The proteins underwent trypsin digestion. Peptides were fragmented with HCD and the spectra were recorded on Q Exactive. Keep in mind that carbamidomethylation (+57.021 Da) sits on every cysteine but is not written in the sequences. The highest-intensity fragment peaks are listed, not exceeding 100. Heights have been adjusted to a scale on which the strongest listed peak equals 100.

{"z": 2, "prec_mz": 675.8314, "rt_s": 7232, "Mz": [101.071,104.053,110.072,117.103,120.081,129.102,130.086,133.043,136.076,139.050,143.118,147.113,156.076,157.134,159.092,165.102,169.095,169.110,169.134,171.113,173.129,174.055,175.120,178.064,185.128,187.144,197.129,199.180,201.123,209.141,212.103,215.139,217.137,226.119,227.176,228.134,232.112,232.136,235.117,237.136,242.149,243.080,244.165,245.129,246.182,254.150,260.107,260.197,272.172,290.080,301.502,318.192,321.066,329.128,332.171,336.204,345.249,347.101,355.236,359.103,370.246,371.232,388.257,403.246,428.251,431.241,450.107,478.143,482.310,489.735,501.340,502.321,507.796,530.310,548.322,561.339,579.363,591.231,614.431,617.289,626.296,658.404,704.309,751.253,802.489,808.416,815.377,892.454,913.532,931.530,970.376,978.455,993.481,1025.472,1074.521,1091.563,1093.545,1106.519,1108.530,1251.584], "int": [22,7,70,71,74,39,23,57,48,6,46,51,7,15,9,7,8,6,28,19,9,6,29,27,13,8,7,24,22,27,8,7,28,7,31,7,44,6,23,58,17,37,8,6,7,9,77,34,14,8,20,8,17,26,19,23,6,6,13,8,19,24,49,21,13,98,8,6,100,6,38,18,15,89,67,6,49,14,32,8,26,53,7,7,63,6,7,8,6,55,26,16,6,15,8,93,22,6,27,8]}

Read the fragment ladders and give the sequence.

The precursor sits at m/z 675.8314 with charge 2+, so the neutral mass is 1349.648 Da.

y ladder, read from the C-terminal end, beginning with water plus a proton (19.018):
y1 147.113: +128.095 = K
y2 260.197: +113.084 = L/I
y3 388.257: +128.060 = Q
y4 501.340: +113.083 = L/I
y5 614.431: +113.091 = L/I
y7 802.489: +188.058 = possibly G + M
y8 931.530: +129.041 = E
y9 1091.563: +160.033 = C(+57.02)
y10 1251.584: +160.021 = C(+57.02)
From the final y ion to the full peptide (MH+): 99.07 = V

Sequence with mass gaps: VCCE<188.058>LLQLK. L = Leu or Ile.

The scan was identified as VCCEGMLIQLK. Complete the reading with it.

GM accounts for the 188.058 gap (calc. 188.062).
Peptide mass: 1349.651 Da (calculated).

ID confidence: 99%
Peak annotations:
101.07	imm. Q
104.05	imm. M
129.10	y1-H2O
130.09	y1-NH3
133.04	imm. C(cam)
147.11	y1
232.11	a2
260.11	b2
260.20	y2
347.10	int CEG
355.24	int LIQ
370.25	y3-H2O
371.23	y3-NH3
388.26	y3
478.14	int CEGM
501.34	y4
614.43	y5
617.29	y10-H2O 2+
626.30	y10 2+
802.49	y7
931.53	y8
1091.56	y9
1251.58	y10